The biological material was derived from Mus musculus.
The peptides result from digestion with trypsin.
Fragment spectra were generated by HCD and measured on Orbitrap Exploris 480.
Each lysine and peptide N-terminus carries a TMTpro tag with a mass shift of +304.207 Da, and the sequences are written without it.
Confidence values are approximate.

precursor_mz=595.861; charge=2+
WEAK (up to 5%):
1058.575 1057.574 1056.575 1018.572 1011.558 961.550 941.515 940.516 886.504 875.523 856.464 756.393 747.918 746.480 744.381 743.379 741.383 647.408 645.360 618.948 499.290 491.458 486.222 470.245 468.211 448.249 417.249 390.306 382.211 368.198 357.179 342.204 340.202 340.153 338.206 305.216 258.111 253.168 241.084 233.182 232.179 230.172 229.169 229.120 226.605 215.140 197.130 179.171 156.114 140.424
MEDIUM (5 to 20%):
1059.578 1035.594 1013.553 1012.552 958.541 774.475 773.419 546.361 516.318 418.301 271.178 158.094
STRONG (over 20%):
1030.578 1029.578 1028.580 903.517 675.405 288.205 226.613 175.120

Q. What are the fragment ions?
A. y1 (175.120), y2 (288.205), y3 (417.249), y4 (516.318), y5 (645.360), y6 (773.419), b1 (418.301), b2 (546.361), b3 (675.405), b4 (774.475), b5 (903.517), y1-NH3 (158.094), y2-NH3 (271.178), y4-NH3 (499.290), y6-NH3 (756.393), a1 (390.306), a3 (647.408), a4 (746.480), a5 (875.523), int. VEI (342.204), int. QEV (357.179), int. QEVE (486.222), tag ion (305.216)

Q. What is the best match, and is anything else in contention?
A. LQEVEIR
Confidence in the match: 85%
Not ruled out: LQEVELR, probability 15%